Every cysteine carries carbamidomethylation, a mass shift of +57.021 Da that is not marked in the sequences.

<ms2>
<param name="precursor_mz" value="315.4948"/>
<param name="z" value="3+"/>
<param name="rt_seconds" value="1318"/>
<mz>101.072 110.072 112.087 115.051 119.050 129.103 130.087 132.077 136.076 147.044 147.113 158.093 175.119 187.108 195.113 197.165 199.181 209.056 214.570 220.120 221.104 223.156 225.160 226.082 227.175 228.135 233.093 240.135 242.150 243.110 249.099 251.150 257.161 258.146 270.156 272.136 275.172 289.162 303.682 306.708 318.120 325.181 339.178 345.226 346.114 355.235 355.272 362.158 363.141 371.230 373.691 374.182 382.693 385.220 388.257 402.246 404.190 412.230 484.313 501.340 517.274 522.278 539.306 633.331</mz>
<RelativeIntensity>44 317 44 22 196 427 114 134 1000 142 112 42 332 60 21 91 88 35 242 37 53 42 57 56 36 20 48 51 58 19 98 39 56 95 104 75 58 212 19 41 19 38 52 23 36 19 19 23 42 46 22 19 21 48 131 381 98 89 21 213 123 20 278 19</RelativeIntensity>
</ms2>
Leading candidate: YNQHINR
ID confidence: probable, 95%
Modifications: none
Error: +0.2 ppm
Share of listed intensity explained: 46%
Cleavages seen: 4 of 6
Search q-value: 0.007
From protein: Solute carrier family 25 member 32 (SLC25A32, Q9H2D1)
Protein positions: 210-216
Protein's organism: Homo sapiens
Observed mass: 943.463 Da
Stretches of unproven order: Y1-Q3
Explained peaks: 175.12 -> y1, 289.16 -> y2, 402.25 -> y3, 539.31 -> y4, 270.16 -> y4++, 158.09 -> y1-NH3, 272.14 -> y2-NH3, 385.22 -> y3-NH3, 522.28 -> y4-NH3, 382.69 -> y6-NH3++, 223.16 -> HI-CO internal, 228.14 -> IN internal, 243.11 -> NQ internal, 251.15 -> HI internal, 101.07 -> Imm-Q, 110.07 -> Imm-H, 112.09 -> Imm-R-NH3, 136.08 -> Imm-Y

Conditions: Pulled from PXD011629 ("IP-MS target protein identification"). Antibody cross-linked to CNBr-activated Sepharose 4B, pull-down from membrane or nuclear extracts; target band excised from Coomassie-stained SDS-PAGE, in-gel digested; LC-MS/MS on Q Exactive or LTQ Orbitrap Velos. Recorded for this sample: material: SDS-PAGE gel band of immunoprecipitate; treatment: immunoprecipitation with monoclonal antibody; extract: antibody pull-down, in-gel digest. For digestion, trypsin was used. Note that fragmentation was by HCD.